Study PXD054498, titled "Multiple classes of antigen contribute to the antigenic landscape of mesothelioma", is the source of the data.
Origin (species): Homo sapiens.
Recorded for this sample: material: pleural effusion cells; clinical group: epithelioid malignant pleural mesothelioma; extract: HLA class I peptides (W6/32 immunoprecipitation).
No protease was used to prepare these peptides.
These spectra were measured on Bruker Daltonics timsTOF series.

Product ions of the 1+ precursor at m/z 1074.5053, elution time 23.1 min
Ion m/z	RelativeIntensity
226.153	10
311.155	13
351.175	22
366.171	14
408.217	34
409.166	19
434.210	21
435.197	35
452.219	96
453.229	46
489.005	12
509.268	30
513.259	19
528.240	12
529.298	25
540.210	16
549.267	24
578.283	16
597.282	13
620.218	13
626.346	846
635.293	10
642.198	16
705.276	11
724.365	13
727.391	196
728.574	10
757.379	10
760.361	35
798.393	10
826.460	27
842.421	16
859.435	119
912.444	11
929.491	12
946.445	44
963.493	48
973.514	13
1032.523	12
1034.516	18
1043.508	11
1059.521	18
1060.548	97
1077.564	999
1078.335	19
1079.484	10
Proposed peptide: NTVHSQGWF-[Amidated]
Confidence: 90%
Lower-ranked matches: none in contention
Modified residues: amidation on the C-terminus
Calculated monoisotopic mass: 1073.5043 Da
Backbone bonds with an ion: 5 of 8
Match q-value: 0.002
From protein: Fibrocystin-L (PKHD1L1, Q86WI1)
Taxon: Homo sapiens
Precursor neutral mass: 1073.498 Da
Marked peaks: {"y2": 351.175, "y3": 408.217, "y6": 760.361, "y7": 859.435, "b4": 452.219, "b7": 724.365, "y7-NH3": 842.421, "b4-H2O": 434.210, "b4-NH3": 435.197, "b4 iso1": 453.229}